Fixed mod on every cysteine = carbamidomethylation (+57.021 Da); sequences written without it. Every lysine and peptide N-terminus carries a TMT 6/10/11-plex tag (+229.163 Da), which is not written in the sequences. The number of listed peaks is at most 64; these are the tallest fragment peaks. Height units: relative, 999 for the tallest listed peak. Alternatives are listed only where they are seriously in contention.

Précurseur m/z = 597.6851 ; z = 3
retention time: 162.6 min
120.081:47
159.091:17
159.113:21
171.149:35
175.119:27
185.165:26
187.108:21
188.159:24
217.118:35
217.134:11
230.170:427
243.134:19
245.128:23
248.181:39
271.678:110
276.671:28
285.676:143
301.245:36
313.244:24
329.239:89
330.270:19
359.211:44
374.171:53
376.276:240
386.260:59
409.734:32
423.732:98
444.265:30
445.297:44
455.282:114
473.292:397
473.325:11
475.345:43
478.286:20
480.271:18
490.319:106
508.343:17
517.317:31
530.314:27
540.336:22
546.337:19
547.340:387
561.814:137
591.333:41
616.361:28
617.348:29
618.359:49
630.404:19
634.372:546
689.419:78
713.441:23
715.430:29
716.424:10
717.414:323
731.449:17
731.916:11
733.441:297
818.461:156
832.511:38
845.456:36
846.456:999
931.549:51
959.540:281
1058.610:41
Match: VGSPFELVVSGNK - 99%
PTMs: only the fixed ones
Formula: C76[13C]8H137N17[15N]2O23
Theoretical neutral mass: 1790.0344 Da
Organism: Homo sapiens
Precursor neutral mass: 1790.033 Da
Assignments:
120.081 → imm. F
159.113 → internal VS-CO
187.108 → internal VS
217.134 → internal PF-CO
230.170 → whole tag
243.134 → internal EL
245.128 → internal PF
301.245 → a1
329.239 → b1
374.171 → internal PFE
376.276 → y1
386.260 → b2
445.297 → a3
455.282 → b3-H2O
473.292 → b3
490.319 → y2
530.314 → y3-NH3
547.340 → y3
616.361 → y4-H2O
617.348 → y4-NH3
634.372 → y4
689.419 → a5
715.430 → y5-H2O
717.414 → b5
731.916 → y12(2+)
733.441 → y5
818.461 → a6
832.511 → y6
846.456 → b6
931.549 → a7
959.540 → b7
1058.610 → b8

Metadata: The sample comes from Homo sapiens. Conditions of this sample: material: lung tissue; clinical group: never-smoker lung adenocarcinoma without EGFR or ALK alteration; extract: tryptic peptides, high-pH reversed-phase fraction, global proteome; fraction: 19. The peptides result from digestion with trypsin. Acquisition: HCD on Q Exactive.